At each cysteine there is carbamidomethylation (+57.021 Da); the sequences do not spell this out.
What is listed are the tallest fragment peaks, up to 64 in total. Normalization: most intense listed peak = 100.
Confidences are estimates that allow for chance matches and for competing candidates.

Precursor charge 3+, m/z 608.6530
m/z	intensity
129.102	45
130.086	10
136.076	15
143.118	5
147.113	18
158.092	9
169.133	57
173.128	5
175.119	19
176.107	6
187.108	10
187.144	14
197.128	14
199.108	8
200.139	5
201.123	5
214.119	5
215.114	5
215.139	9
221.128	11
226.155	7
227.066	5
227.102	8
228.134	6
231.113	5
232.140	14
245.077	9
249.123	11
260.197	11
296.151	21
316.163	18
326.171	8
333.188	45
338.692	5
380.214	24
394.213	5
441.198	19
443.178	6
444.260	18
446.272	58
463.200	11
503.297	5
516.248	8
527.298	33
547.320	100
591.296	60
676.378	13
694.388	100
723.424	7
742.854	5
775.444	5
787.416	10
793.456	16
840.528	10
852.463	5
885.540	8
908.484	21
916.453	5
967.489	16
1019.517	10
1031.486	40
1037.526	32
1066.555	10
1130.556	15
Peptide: KPFAM[+15.9949]PVEDVFTITGR (prob. 0.99)
Chemical formula: C83H130N20O24S; Monoisotopic mass: 1822.9288 Da; Precursor error: +4.6 ppm; Explained intensity: 81%; Bond coverage: 12 of 15; Source protein: Elongation factor Tu (tuf, A3DJ00); Observed mass: 1822.937 Da; Specificity: one end was not made by the enzyme; Stretches of unproven order: K1-P2, F3-A4, P6-V7
Peaks accounted for:
  158.09 y1-NH3
  169.13 internal PV-CO
  175.12 y1
  187.14 internal TI-CO
  197.13 internal PV
  214.12 b4-NH3^2
  215.11 y2-NH3
  215.14 internal TI
  221.13 internal FT-CO
  226.16 b2
  227.07 internal ED-H2O
  231.11 internal FT-H2O
  232.14 y2
  245.08 internal ED
  249.12 internal FT
  296.15 b5^2
  316.16 y3-NH3
  326.17 internal PVE
  333.19 y3
  338.69 y6-H2O^2
  394.21 b7^2
  441.20 internal PVED
  444.26 b4
  446.27 y4
  463.20 internal PFAM[+15.9949]
  516.25 b9^2
  527.30 b5-CH4SO
  547.32 y5
  591.30 b5
  676.38 y6-H2O
  694.39 y6
  723.42 b7-CH4SO
  775.44 y7-H2O
  787.42 b7
  793.46 y7
  852.46 b8-CH4SO
  908.48 y8
  916.45 b8
  967.49 b9-CH4SO
  1019.52 y9-H2O
  1031.49 b9
  1037.53 y9
  1066.56 b10-CH4SO
  1130.56 b10

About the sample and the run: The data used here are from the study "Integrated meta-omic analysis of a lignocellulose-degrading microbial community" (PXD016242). Conditions of this sample: organism: SEM1b microbial consortium (Ruminiclostridium thermocellum, Coprothermobacter proteolyticus, Methanothermobacter thermautotrophicus and others); material: cells from culture; medium: spruce cellulose medium; time: 23 h. The proteins underwent trypsin digestion. Mass spectrometer Q Exactive, fragmentation HCD.